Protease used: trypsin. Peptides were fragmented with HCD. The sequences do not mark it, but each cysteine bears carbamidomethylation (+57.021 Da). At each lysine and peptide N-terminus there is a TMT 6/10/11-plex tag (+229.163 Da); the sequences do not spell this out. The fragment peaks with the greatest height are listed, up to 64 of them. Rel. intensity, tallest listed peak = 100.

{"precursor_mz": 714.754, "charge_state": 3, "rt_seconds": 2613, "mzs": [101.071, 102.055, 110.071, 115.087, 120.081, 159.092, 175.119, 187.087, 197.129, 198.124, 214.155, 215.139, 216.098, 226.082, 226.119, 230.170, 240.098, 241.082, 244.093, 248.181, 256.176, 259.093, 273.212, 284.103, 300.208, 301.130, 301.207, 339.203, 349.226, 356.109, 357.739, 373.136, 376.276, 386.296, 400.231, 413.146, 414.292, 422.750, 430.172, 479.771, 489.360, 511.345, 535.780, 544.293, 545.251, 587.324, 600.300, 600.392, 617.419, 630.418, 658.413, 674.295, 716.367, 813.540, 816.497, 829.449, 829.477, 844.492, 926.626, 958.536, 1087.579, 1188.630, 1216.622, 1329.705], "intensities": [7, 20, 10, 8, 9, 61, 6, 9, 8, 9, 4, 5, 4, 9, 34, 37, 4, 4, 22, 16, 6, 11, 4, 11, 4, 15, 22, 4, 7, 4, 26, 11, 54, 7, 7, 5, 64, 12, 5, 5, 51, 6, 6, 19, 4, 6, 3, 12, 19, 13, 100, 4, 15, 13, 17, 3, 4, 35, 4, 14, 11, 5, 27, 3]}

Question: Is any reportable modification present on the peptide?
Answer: No reportable modification.

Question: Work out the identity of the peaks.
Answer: y1+ 376.276 | y2+ 489.360 | y3+ 617.419 | y4++ 357.739 | y5+ 813.540 | y6+ 926.626 | b1+ 301.207 | b2+ 414.292 | b3+ 511.345 | b4+ 658.413 | b5+ 844.492 | b6+ 958.536 | b7+ 1087.579 | b8+ 1216.622 | b9+ 1329.705 | y3-NH3+ 600.392 | y4-NH3++ 349.226 | a1+ 273.212 | a2+ 386.296 | a4+ 630.418 | a5+ 816.497 | a8+ 1188.630 | int VP 197.129 | int PQ-CO 198.124 | int NE-CO 216.098 | int NE-H2O 226.082 | int PQ 226.119 | int EE-H2O 241.082 | int NE 244.093 | int EE 259.093 | int WN 301.130 | int PQI 339.203 | int NEE 373.136 | int WNE 430.172 | int LPFW 544.293 | int PFWN 545.251 | int PFWNE 674.295 | Q immonium 101.071 | E immonium 102.055 | F immonium 120.081 | W immonium 159.092 | whole tag 230.170

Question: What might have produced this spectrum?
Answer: ALPFWNEEIVPQIK
Match confidence: 0.99
Next best: none

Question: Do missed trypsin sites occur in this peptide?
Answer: There are none.

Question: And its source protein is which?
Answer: Phosphoglycerate mutase 2 (PGAM2, P15259), residues 163 to 176; the same sequence is also encoded elsewhere (other genes: 2).